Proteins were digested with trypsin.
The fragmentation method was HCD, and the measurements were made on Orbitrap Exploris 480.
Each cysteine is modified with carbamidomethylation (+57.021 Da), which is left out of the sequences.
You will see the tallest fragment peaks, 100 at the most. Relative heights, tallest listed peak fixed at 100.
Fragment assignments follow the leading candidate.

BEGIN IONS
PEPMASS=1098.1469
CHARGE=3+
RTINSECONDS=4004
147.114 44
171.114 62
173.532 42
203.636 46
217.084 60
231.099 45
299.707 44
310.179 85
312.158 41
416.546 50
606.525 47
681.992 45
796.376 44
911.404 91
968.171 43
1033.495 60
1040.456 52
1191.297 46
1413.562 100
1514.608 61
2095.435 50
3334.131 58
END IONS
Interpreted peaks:
147.114 y1
171.114 b2
217.084 int(ES)
231.099 int(TE)
310.179 y2
796.376 y6
911.404 y7
1033.495 b10
1040.456 y8
1413.562 y11
1514.608 y12
Sequence: GLLGDATEEFIESLDSTTDEEEDEEEVYK - highly likely, 90%
Modified residues: none; Monoisotopic mass: 3291.4202 Da; Intensity explained: 58%; Backbone bonds with an ion: 9 of 28; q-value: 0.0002; Order not shown by the fragments: G1-L2, L3-F10, I11-T17, D19-E21, E24-V27